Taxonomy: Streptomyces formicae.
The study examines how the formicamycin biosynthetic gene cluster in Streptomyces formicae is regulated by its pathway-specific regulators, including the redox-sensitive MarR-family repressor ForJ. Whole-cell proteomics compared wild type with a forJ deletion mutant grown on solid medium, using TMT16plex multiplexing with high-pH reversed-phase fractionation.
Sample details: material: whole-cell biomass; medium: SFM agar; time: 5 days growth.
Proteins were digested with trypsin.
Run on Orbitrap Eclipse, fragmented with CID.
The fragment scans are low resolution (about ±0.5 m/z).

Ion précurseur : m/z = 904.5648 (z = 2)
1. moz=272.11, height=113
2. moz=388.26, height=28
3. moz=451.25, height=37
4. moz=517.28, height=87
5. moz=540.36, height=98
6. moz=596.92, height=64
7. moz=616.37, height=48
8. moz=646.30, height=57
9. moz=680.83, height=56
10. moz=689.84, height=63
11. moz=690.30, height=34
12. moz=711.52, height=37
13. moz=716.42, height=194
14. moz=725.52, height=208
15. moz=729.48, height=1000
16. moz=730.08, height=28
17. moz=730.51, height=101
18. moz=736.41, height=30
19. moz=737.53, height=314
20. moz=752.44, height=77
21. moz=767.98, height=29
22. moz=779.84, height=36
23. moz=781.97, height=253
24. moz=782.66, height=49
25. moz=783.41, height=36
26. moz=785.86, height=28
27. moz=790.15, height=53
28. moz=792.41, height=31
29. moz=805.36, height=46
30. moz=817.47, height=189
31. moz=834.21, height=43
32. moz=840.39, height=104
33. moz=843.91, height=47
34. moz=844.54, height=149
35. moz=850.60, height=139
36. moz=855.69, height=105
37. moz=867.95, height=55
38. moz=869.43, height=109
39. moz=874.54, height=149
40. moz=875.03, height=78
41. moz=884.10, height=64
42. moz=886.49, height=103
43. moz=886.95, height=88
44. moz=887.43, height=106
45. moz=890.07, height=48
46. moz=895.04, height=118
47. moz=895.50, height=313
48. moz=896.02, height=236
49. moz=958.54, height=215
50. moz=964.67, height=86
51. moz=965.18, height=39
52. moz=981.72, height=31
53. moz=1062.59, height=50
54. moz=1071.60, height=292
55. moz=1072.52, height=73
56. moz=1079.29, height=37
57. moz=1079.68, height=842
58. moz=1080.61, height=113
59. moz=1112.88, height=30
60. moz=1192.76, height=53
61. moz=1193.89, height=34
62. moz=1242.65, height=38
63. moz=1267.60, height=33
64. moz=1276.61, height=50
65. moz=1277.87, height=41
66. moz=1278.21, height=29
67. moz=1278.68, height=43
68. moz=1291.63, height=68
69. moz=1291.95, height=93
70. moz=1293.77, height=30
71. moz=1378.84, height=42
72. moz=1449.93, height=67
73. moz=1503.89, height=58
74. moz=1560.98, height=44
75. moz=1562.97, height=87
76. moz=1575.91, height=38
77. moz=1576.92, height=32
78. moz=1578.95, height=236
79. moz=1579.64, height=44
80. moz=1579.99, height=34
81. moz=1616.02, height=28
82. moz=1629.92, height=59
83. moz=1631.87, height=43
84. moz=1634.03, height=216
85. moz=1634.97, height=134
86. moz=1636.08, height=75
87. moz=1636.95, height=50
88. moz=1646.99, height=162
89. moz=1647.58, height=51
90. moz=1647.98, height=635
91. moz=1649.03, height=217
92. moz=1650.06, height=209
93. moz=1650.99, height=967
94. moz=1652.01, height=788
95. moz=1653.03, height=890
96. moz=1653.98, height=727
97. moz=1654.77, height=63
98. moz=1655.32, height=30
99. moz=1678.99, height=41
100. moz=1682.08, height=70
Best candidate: [TMTpro]-K[TMTpro]INDIVSAIAR
Probability: 0.99
Runners-up: none
Modified residues: a TMTpro tag on the N-terminus and a TMTpro tag on K1
Formula: C68[13C]14H144N18[15N]4O22
Matched intensity: 37%
Cleavages seen: 10 of 10
Protein: UvrABC system protein B (uvrB, A0A291Q5Z6)
Species: Streptomyces formicae
Precursor neutral mass: 1807.115 Da
Order not shown by the fragments: none
Assigned peaks:
729.48 y(7)
1079.68 b(4)
737.53 b(1)
895.50 parent-H2O++
1071.60 y(10)
781.97 b(9)++
1634.03 b(10)
958.54 y(9)
725.52 b(8)++
817.47 b(10)++
844.54 y(8)
850.60 b(2)
1634.97 b(10) 13C
1080.61 b(4) 13C
1291.95 b(6)
1562.97 b(9)
517.28 y(5)
964.67 b(3)
1072.52 y(10) 13C
1449.93 b(8)
1192.76 b(5)
1062.59 b(4)-NH3
616.37 y(6)
1378.84 b(7)
711.52 y(7)-H2O
1193.89 b(5) 13C
1616.02 b(10)-H2O